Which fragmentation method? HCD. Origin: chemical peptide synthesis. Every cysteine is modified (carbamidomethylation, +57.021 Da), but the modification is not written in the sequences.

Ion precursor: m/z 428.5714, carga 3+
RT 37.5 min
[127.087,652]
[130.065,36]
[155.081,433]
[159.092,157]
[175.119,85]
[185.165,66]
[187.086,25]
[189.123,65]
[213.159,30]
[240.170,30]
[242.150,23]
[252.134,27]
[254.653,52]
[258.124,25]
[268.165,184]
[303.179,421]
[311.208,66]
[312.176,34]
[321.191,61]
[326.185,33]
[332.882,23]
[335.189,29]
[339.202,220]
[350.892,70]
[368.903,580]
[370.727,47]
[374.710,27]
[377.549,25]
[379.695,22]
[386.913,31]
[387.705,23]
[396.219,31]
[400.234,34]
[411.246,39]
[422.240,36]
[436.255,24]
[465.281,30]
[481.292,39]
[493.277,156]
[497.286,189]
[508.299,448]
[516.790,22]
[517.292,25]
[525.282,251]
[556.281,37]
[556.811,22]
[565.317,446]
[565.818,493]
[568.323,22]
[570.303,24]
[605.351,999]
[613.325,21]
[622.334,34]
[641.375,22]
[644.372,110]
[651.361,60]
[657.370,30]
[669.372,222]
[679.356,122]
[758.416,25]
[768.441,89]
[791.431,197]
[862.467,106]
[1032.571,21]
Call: GPPGLAWPPVHR
How sure: 0.99
Mods: none
Elemental formula: C61H90N18O13
Calculated monoisotopic mass: 1282.6935 Da
Share of listed intensity explained: 73%
Cleavages seen: 9 of 11
Annotation:
[127.087,652] a2
[130.065,36] none
[155.081,433] b2
[159.092,157] imm(W)
[175.119,85] y1
[185.165,66] none
[187.086,25] none
[189.123,65] none
[213.159,30] none
[240.170,30] none
[242.150,23] int GLA
[252.134,27] b3
[254.653,52] y4++
[258.124,25] int AW
[268.165,184] int PGL
[303.179,421] y5++
[311.208,66] none
[312.176,34] y2
[321.191,61] none
[326.185,33] none
[332.882,23] none
[335.189,29] none
[339.202,220] int PGLA
[350.892,70] none
[368.903,580] none
[370.727,47] none
[374.710,27] none
[377.549,25] none
[379.695,22] none
[386.913,31] none
[387.705,23] y6-NH3++
[396.219,31] y6++
[400.234,34] none
[411.246,39] y3
[422.240,36] b5
[436.255,24] int PPGLA
[465.281,30] a6
[481.292,39] none
[493.277,156] b6
[497.286,189] none
[508.299,448] y4
[516.790,22] y9++
[517.292,25] y9++ M+1
[525.282,251] int PGLAW
[556.281,37] none
[556.811,22] none
[565.317,446] y10++
[565.818,493] y10++ M+1
[568.323,22] none
[570.303,24] none
[605.351,999] y5
[613.325,21] none
[622.334,34] int PPGLAW
[641.375,22] none
[644.372,110] none
[651.361,60] a7
[657.370,30] none
[669.372,222] none
[679.356,122] b7
[758.416,25] none
[768.441,89] none
[791.431,197] y6
[862.467,106] y7
[1032.571,21] y9